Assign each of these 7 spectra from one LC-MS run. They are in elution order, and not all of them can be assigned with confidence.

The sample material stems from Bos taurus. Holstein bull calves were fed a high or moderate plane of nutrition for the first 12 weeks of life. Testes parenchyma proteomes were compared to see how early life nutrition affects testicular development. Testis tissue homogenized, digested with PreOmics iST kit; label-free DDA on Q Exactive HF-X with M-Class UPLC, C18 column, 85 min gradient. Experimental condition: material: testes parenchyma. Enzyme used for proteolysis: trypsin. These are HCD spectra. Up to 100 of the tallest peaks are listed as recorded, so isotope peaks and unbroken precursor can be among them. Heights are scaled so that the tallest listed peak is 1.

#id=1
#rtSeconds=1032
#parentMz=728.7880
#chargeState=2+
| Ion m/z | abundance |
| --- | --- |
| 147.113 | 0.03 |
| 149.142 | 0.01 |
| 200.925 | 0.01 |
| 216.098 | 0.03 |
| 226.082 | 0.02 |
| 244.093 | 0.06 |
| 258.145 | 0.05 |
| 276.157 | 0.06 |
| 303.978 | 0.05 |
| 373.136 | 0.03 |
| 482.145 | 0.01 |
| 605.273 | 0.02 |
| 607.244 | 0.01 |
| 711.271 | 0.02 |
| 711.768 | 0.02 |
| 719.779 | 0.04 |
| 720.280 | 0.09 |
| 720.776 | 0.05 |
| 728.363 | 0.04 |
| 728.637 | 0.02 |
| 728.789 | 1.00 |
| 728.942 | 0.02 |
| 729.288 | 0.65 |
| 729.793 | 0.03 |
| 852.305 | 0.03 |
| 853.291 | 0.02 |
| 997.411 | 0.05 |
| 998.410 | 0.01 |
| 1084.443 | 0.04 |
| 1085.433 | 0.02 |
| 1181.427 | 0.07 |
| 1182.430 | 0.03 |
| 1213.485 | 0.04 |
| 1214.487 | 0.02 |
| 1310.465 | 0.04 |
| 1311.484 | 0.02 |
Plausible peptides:
1. NEESPASDEAEEK plus a sodium ion in place of a proton (+21.982 Da), site not determined (confidence 90%)
Labelled peaks: 728.789 is prec++ | 729.288 is prec++ 13C | 720.280 is prec-NH3++ | 1181.427 is b11 | 276.157 is y2 | 244.093 is b2 | 997.411 is y9 | 258.145 is y2-H2O | 720.776 is prec-NH3++ 13C | 1084.443 is y10 | 1310.465 is b12 | 1213.485 is y11 | 719.779 is prec-H2O++ | 147.113 is y1 | 216.098 is a2 | 1182.430 is b11 13C | 852.305 is b8 | 373.136 is b3 | 729.793 is prec++ 13C2 | 226.082 is b2-H2O | 605.273 is y5 | 1214.487 is y11 13C | 998.410 is y9 13C | 607.244 is y11++

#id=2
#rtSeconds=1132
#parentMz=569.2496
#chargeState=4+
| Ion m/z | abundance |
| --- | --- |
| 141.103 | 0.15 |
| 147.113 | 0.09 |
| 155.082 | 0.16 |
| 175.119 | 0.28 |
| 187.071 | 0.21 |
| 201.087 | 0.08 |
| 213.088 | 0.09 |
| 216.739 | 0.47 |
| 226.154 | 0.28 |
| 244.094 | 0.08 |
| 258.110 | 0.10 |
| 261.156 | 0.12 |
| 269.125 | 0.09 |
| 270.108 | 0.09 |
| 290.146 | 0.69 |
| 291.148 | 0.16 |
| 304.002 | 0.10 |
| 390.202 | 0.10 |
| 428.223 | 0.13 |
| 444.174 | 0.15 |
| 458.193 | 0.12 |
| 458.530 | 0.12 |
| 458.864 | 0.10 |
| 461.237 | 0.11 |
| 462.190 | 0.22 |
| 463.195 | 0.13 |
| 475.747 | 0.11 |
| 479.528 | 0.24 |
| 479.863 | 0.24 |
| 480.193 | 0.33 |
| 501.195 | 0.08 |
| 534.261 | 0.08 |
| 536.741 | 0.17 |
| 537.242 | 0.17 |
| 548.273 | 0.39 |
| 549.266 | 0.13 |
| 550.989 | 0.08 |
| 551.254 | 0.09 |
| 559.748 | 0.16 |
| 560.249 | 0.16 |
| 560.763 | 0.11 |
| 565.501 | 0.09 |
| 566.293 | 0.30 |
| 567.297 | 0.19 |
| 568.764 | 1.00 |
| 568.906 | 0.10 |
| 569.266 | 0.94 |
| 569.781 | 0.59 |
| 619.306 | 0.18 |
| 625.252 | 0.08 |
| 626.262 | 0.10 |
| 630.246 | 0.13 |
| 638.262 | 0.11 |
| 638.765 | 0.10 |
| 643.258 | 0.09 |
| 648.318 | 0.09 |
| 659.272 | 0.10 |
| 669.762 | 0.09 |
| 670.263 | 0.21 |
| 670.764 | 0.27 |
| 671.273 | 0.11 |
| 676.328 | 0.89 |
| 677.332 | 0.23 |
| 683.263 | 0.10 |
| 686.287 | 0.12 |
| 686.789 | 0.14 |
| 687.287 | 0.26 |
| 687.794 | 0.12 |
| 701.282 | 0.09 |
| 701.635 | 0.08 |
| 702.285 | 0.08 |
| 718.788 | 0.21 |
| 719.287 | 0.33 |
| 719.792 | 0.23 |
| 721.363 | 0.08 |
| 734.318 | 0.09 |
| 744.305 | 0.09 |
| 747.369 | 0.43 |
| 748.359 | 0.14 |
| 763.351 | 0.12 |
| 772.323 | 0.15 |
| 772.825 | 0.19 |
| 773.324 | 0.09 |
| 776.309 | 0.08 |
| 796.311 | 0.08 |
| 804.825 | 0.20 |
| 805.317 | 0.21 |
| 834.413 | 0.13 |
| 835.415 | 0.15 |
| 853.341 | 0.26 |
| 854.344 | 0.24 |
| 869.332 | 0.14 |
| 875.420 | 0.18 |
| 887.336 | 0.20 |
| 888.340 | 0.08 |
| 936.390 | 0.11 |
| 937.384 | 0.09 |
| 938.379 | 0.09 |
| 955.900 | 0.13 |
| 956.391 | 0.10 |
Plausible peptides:
1. EGIC(cam)GSC(cam)AM(ox)NINGGNTLAC(cam)TR picked at isotope +2 (confidence 25%)
Labelled peaks: 175.119 is y1 | 187.071 is b2 | 875.420 is y8-NH3 | 835.415 is y7 | 721.363 is y6

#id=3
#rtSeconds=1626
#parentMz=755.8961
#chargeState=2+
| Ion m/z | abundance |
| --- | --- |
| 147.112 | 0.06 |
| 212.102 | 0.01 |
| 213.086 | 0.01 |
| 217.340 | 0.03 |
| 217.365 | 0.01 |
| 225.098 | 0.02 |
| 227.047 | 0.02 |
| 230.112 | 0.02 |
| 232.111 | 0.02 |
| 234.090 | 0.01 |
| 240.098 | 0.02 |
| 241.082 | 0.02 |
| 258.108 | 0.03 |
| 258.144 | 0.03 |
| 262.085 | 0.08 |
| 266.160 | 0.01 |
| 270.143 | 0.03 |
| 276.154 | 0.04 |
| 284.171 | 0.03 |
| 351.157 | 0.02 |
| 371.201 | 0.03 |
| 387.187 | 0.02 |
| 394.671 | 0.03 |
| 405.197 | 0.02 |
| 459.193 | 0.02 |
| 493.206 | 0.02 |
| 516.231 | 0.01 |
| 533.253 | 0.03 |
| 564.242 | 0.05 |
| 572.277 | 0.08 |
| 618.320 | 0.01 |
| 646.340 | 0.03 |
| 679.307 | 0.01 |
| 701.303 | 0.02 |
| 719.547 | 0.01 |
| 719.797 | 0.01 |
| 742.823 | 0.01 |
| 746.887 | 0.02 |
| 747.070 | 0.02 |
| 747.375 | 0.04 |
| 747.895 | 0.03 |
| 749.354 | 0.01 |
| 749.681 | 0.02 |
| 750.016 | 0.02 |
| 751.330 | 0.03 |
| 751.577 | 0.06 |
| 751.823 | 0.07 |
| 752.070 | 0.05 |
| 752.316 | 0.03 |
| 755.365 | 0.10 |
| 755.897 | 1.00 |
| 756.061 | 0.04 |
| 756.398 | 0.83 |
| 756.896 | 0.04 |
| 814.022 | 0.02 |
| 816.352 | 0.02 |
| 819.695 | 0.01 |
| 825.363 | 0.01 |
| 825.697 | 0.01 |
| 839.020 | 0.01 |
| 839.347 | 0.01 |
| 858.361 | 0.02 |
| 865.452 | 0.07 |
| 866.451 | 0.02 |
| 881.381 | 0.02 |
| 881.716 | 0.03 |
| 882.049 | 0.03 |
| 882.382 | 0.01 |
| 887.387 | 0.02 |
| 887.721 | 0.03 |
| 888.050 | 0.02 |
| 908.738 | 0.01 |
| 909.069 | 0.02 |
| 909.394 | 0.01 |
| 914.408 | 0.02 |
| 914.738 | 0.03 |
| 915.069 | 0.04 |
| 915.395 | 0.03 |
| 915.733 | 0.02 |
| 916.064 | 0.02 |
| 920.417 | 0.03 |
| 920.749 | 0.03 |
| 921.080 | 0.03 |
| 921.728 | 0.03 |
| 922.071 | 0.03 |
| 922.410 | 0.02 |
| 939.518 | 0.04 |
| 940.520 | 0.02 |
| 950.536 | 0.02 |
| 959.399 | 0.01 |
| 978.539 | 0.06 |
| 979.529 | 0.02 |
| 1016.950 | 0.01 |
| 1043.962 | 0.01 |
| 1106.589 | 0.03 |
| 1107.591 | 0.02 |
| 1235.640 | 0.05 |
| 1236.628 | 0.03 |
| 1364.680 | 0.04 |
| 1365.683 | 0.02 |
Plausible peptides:
1. REATNPPVIQEEK (confidence 99%)
Monoisotopic mass: 1509.7787 Da; Precursor mass error: -0.7 ppm; Share of listed intensity explained: 60%; Bonds covered: 6 of 12; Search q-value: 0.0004; Species: Bos taurus
Labelled peaks: 755.897 is prec++ | 756.398 is prec++ 13C | 572.277 is b5 | 865.452 is b8 | 978.539 is b9 | 147.112 is y1 | 1235.640 is b11 | 939.518 is y8 | 756.896 is prec++ 13C2 | 276.154 is y2 | 1364.680 is b12 | 747.375 is prec-NH3++ | 1106.589 is b10 | 258.144 is y2-H2O | 646.340 is y5 | 533.253 is y4 | 405.197 is y3 | 387.187 is y3-H2O | 950.536 is a9 | 1107.591 is b10 13C | 940.520 is y8 13C | 1365.683 is b12 13C | 746.887 is prec-H2O++ | 866.451 is b8 13C | 516.231 is y4-NH3 | 618.320 is b11++ | 749.354 is b7-NH3

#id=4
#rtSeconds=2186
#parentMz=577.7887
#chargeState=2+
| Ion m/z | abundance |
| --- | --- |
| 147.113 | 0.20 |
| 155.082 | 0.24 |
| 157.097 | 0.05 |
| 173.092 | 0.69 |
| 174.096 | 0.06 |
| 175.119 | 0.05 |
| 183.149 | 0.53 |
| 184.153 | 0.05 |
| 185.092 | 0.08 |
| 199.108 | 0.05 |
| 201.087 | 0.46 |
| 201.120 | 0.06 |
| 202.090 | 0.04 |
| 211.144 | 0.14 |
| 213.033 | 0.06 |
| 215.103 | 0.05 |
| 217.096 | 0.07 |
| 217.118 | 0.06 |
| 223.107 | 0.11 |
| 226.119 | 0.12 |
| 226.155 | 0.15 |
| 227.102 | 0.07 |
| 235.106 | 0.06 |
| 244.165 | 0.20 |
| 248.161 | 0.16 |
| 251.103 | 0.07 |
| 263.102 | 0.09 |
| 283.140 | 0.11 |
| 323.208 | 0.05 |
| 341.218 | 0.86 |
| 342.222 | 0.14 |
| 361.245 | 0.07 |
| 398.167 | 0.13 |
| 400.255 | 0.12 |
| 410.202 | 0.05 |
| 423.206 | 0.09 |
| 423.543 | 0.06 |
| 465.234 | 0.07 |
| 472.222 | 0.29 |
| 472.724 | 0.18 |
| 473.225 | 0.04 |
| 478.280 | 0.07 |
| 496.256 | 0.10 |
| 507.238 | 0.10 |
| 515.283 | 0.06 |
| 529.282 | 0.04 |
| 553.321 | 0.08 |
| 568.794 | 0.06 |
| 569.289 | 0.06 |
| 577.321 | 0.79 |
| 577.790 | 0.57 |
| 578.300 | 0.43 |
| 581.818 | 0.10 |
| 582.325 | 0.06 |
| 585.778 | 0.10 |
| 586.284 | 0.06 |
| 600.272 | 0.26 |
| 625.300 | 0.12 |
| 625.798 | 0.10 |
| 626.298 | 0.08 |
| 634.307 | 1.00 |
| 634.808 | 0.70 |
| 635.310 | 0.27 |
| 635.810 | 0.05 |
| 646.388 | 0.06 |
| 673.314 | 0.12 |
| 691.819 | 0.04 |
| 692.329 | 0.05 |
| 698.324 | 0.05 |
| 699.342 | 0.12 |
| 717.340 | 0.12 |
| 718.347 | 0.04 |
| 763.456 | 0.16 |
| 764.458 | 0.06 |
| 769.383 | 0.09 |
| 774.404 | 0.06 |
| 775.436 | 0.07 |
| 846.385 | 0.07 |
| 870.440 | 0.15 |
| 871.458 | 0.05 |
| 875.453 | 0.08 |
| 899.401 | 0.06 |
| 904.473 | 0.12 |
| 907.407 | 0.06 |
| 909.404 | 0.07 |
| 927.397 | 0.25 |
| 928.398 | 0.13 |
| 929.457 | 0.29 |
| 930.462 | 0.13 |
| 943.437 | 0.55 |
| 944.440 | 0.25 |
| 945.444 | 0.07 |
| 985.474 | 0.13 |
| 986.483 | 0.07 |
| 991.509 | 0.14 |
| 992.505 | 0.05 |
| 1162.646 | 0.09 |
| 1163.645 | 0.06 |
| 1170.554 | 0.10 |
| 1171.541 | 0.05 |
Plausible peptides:
1. YSEELRETK (confidence 90%)
Monoisotopic mass: 1153.5615 Da; Precursor mass error: +1.2 ppm; Share of listed intensity explained: 11%; Bonds covered: 6 of 8; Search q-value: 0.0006
Labelled peaks: 577.790 is prec++ | 147.113 is y1 | 248.161 is y2 | 991.509 is y8 | 904.473 is y7 | 223.107 is a2 | 496.256 is y8++ | 251.103 is b2 | 775.436 is y6 | 646.388 is y5 | 907.407 is b7 | 992.505 is y8 13C

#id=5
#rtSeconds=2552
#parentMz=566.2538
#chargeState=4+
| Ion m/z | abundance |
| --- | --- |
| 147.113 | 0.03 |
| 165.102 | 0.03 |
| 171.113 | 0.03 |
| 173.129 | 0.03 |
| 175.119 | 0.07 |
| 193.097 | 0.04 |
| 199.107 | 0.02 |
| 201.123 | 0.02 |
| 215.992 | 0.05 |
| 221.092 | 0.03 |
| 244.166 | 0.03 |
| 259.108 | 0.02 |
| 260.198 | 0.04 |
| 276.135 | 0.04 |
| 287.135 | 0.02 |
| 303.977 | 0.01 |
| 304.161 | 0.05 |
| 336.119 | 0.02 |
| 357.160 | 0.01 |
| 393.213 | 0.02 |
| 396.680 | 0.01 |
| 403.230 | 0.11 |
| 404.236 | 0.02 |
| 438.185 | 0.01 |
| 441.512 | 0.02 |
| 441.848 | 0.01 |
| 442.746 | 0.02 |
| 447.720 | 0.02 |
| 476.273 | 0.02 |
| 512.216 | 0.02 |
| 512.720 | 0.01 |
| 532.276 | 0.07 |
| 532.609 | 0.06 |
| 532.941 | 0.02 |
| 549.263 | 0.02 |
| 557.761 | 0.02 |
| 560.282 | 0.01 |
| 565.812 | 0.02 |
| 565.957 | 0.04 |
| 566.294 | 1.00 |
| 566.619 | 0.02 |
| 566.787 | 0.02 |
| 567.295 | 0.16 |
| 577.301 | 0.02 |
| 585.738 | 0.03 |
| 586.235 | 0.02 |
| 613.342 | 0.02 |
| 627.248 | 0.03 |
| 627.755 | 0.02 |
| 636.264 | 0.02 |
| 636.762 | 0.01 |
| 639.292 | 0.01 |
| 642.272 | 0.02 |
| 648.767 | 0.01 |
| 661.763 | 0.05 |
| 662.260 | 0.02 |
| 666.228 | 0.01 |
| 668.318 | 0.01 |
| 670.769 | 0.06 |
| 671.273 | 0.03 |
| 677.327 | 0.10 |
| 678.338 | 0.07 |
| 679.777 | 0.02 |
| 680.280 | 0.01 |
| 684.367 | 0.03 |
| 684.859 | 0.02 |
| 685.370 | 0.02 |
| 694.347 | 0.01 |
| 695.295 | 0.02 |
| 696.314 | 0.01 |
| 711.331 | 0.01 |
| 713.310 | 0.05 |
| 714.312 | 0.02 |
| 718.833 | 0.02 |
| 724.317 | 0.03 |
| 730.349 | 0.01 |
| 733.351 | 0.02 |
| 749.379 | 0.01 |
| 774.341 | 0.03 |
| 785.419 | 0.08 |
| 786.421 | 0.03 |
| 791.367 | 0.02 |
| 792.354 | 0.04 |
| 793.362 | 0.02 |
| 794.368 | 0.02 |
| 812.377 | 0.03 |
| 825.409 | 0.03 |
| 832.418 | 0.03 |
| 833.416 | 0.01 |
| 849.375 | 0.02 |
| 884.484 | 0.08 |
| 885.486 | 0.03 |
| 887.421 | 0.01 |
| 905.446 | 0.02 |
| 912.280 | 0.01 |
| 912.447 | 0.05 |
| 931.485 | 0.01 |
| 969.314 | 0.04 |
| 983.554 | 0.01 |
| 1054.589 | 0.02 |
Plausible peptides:
1. FQSSHHPSDM(ox)TSLD(-h2o)QYVER (confidence 55%)
2. FQSSHHPSDM(ox)T(-h2o)SLDQYVER (confidence 15%)
3. FQSSHHPSDM(ox)TS(-h2o)LDQYVER (confidence 10%)
The fragments leave the site open.
Species: Bos taurus
Labelled peaks, assuming the first: 403.230 is y3 | 677.327 is y5-NH3 | 175.119 is y1 | 670.769 is b12-H2O++ | 304.161 is y2 | 276.135 is b2 | 671.273 is b12-H2O++ 13C | 585.738 is b10++ | 627.248 is b11-H2O++ | 724.317 is b6 | 774.341 is y6-NH3 | 512.216 is b9++ | 549.263 is y4-NH3 | 791.367 is y6 | 287.135 is y2-NH3 | 679.777 is b12++ | 636.264 is b11++ | 404.236 is y3 13C | 586.235 is b10++ 13C | 627.755 is b11-H2O++ 13C | 259.108 is b2-NH3 | 512.720 is b9++ 13C | 887.421 is y7-NH3 | 694.347 is y5 | 680.280 is b12++ 13C | 636.762 is b11++ 13C

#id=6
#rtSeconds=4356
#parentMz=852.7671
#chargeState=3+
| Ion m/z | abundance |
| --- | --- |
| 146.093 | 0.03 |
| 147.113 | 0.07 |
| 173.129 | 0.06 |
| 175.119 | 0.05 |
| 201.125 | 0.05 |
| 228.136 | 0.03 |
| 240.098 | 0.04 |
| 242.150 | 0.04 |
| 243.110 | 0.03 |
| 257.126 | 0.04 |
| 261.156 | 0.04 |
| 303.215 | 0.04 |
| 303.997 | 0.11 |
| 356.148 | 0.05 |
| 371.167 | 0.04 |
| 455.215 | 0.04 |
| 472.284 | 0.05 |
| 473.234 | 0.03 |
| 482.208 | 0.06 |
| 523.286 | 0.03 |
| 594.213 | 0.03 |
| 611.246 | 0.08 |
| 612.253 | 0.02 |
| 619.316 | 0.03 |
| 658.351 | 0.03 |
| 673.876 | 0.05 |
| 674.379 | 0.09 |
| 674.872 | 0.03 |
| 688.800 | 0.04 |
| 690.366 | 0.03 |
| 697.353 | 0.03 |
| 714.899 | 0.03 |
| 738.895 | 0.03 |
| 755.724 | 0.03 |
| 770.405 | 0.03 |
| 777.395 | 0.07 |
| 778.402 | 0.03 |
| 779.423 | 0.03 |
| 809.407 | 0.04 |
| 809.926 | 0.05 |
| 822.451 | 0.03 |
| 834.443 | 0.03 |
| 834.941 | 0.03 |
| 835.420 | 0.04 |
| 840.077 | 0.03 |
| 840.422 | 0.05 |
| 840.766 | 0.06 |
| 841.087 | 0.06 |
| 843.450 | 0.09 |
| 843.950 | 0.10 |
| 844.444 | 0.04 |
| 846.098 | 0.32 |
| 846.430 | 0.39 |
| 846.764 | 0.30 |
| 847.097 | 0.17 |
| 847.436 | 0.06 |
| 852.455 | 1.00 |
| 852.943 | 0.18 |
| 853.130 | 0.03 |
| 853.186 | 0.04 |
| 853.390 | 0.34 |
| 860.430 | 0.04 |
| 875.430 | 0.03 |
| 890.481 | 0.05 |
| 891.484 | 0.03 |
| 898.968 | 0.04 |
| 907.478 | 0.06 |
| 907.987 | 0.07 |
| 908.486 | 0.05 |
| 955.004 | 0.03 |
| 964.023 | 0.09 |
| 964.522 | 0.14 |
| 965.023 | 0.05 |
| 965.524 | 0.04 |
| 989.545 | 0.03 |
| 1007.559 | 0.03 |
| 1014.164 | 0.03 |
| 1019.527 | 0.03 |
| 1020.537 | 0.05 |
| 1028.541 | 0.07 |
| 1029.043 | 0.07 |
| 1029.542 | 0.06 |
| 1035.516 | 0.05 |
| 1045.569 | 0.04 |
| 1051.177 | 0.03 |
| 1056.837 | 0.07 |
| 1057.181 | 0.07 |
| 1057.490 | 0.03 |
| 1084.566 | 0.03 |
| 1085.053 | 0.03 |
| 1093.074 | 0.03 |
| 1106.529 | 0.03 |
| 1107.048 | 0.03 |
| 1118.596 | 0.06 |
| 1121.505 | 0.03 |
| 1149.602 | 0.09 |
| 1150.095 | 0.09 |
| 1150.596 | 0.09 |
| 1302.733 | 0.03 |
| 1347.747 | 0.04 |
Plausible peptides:
1. QQNQELQEQLRGLEQLQTENK picked at isotope +2 (confidence 95%)
Monoisotopic mass: 2553.2783 Da; Share of listed intensity explained: 44%; Bonds covered: 11 of 20; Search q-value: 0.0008; Species: Bos taurus
Labelled peaks: 846.430 is prec-H2O+++ 13C | 846.098 is prec-H2O+++ | 846.764 is prec-H2O+++ 13C2 | 847.097 is prec-H2O+++ 13C3 | 964.522 is y16++ 13C | 843.950 is y14++ 13C | 1150.095 is y19++ 13C | 1149.602 is y19++ | 843.450 is y14++ | 1150.596 is y19++ 13C2 | 964.023 is y16++ | 611.246 is b5-NH3 | 1028.541 is y17++ | 147.113 is y1 | 1029.043 is y17++ 13C | 907.987 is y15++ 13C | 907.478 is y15++ | 482.208 is b4-NH3 | 1029.542 is y17++ 13C2 | 965.023 is y16++ 13C2 | 908.486 is y15++ 13C2 | 261.156 is y2 | 371.167 is b3 | 965.524 is y16++ 13C3 | 844.444 is y14++ 13C2 | 240.098 is b2-NH3 | 898.968 is y15-NH3++ | 257.126 is b2 | 1019.527 is y17-H2O++ | 834.443 is y14-H2O++ | 619.316 is y5 | 1084.566 is y9-H2O | 473.234 is y4-H2O | 658.351 is y11++ | 714.899 is y12++ | 834.941 is y14-H2O++ 13C | 955.004 is y16-H2O++ | 770.405 is y13-NH3++ | 612.253 is b5-NH3 13C

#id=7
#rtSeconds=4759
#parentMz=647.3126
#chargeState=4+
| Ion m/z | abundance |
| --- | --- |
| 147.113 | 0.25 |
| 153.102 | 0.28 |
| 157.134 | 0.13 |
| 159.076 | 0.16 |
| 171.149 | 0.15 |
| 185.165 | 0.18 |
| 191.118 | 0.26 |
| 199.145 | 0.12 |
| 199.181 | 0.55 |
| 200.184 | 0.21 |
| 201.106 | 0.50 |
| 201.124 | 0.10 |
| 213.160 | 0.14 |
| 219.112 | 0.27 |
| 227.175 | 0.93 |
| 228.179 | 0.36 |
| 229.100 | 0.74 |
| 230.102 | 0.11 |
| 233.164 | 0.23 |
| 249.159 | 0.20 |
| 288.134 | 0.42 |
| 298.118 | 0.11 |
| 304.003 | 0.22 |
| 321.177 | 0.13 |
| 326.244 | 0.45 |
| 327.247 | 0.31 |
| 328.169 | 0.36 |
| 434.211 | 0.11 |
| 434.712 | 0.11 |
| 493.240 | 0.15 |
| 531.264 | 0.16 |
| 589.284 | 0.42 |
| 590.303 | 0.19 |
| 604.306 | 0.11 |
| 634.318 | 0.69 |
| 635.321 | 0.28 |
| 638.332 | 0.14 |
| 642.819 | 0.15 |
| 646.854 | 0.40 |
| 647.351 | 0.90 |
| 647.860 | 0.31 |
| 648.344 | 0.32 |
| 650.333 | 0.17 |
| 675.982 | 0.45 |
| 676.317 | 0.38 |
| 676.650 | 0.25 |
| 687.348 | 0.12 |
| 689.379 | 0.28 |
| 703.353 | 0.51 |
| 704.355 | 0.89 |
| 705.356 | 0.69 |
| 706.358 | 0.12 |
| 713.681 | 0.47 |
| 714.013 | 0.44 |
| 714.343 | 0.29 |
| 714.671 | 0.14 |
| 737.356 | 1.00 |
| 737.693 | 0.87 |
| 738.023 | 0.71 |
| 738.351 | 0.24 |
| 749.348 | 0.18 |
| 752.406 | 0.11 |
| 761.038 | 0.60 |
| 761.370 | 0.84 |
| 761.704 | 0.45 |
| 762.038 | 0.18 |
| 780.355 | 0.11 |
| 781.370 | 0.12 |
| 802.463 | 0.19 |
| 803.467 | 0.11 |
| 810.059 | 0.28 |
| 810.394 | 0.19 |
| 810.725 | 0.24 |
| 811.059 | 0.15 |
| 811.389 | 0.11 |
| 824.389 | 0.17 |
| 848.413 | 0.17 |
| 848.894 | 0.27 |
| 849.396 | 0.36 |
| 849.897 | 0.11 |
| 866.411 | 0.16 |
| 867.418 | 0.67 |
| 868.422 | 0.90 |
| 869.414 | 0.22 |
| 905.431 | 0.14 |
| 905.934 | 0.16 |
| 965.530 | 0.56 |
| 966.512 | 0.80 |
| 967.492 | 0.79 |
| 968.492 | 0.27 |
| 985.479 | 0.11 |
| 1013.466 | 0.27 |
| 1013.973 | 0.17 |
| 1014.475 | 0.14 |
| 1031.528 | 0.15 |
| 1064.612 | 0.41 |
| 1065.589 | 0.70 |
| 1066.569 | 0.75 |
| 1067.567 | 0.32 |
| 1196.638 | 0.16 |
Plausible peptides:
1. GTFAALSELHC(cam)DK(cm)LHVDPENFK (confidence 70%)
Labelled peaks: 737.356 is y18+++ | 737.693 is y18+++ 13C | 761.370 is y19+++ 13C | 738.023 is y18+++ 13C2 | 634.318 is y5 | 761.038 is y19+++ | 713.681 is y17+++ | 675.982 is y16+++ | 761.704 is y19+++ 13C2 | 714.013 is y17+++ 13C | 288.134 is b3-H2O | 676.317 is y16+++ 13C | 849.396 is y13++ 13C | 714.343 is y17+++ 13C2 | 810.059 is y20+++ | 635.321 is y5 13C | 848.894 is y13++ | 1013.466 is y16++ | 147.113 is y1 | 676.650 is y16+++ 13C2 | 738.351 is y18+++ 13C3 | 810.725 is y20+++ 13C2 | 810.394 is y20+++ 13C | 762.038 is y19+++ 13C3 | 749.348 is y6 | 1013.973 is y16++ 13C | 848.413 is y7 | 159.076 is b2 | 905.934 is y14++ 13C | 642.819 is prec-H2O++++ | 811.059 is y20+++ 13C3 | 493.240 is y8++ | 1014.475 is y16++ 13C2 | 905.431 is y14++ | 849.897 is y13++ 13C2 | 985.479 is y8 | 780.355 is y12++